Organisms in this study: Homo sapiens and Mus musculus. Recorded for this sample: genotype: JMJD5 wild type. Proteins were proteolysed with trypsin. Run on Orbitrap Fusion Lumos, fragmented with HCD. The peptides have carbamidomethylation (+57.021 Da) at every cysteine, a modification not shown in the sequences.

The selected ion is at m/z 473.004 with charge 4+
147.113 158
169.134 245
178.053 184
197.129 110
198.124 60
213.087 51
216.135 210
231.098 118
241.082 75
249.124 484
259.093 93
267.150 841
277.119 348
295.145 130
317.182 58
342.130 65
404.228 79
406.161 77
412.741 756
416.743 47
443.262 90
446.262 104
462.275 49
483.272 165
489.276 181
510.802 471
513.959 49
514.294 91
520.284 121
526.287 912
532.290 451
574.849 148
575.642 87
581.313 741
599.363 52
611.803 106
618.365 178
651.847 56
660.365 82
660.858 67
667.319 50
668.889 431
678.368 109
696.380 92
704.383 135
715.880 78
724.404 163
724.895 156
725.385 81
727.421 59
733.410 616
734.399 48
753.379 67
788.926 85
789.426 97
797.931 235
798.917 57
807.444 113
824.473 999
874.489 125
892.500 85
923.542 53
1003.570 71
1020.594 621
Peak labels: 147.113: y1 | 169.134: int PV-CO | 197.129: int PV | 198.124: int SK-H2O | 213.087: int ET-H2O | 216.135: int SK | 231.098: int ET | 241.082: int EE-H2O | 249.124: int FE-CO | 259.093: int EE | 267.150: a2 | 277.119: int FE | 295.145: b2 | 317.182: int TSK | 404.228: y7-NH3++ | 406.161: int FEE | 412.741: y7++ | 443.262: y4 | 446.262: y12+++ | 462.275: y8++ | 489.276: y13+++ | 510.802: y9++ | 532.290: y14+++ | 574.849: y10++ | 581.313: y15+++ | 599.363: y5 | 618.365: y11++ | 668.889: y12++ | 678.368: int PQRPAQ | 724.404: y13-H2O++ | 724.895: y13-NH3++ | 727.421: y6 | 733.410: y13++ | 788.926: y14-H2O++ | 789.426: y14-H2O++ isotope | 797.931: y14++ | 798.917: b14-H2O++ | 807.444: y7-NH3 | 824.473: y7 | 923.542: y8 | 1003.570: y9-NH3 | 1020.594: y9
Suggested sequence: FFEETSKPVPQRPAQK (prob. 99%)
Modified residues: none
Calculated mass: 1887.9843 Da
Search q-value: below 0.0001
From protein: Protein Shroom2 (SHROOM2, Q13796)
Location: 800-815
Protein's organism: Homo sapiens
Measured neutral mass: 1887.987 Da
Order not shown by the fragments: P13-Q15